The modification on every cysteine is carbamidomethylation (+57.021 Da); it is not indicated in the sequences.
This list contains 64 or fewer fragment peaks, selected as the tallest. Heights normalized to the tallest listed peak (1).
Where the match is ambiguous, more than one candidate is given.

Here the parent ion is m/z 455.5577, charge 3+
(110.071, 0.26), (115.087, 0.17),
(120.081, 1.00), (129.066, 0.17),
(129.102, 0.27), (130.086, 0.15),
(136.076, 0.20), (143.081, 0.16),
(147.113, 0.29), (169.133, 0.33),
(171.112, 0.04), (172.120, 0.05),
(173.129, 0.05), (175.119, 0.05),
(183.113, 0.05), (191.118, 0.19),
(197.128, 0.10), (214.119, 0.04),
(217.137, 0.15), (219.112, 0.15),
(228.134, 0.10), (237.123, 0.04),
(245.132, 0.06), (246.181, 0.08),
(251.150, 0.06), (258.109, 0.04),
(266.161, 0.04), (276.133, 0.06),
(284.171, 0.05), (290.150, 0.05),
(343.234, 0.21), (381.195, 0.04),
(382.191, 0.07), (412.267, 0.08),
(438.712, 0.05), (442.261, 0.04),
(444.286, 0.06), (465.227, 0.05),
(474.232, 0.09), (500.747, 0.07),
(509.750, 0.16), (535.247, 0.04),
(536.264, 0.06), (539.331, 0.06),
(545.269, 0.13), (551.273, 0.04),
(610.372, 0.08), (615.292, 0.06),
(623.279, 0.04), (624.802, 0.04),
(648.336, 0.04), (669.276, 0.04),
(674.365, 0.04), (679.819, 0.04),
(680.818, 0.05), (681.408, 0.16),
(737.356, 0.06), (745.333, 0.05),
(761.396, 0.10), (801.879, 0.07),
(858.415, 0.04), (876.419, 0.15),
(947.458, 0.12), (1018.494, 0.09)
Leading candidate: GAFAAADSFDHKK (prob. 98%)
Precursor mass error: -0.6 ppm; Matched intensity: 62%; Bond coverage: 9 of 12; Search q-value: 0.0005; Source protein: Parvalbumin alpha (Pvalb, P32848); Organism: Mus musculus; Order not shown by the fragments: G1-A2, F9-D10, H11-K12
Peak annotations: [(110.071, "imm(H)"), (115.087, "int(AA-CO)"), (120.081, "imm(F)"), (129.066, "b2"), (129.102, "y1-H2O"), (130.086, "y1-NH3"), (143.081, "int(AA)"), (147.113, "y1"), (191.118, "int(AF-CO)"), (214.119, "int(AAA)"), (219.112, "int(AF)"), (258.109, "int(AAD)"), (266.161, "int(HK)"), (276.133, "b3"), (290.150, "int(AFA)"), (412.267, "y3"), (438.712, "y7 2+"), (465.227, "y8-H2O 2+"), (474.232, "y8 2+"), (500.747, "y9-H2O 2+"), (509.750, "y9 2+"), (536.264, "y10-H2O 2+"), (545.269, "y10 2+"), (674.365, "y5"), (761.396, "y6"), (858.415, "y7-H2O"), (876.419, "y7"), (947.458, "y8"), (1018.494, "y9")]

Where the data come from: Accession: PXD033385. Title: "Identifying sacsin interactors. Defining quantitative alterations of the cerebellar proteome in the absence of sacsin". Species in the dataset: Homo sapiens and Mus musculus. Recorded for this sample: strain: C57BL/6; material: cerebellum; genotype: wild type; extract: whole tissue lysate (8 M urea); method: Orbitrap Exploris 480. Proteins were digested with trypsin. Fragmentation | HCD.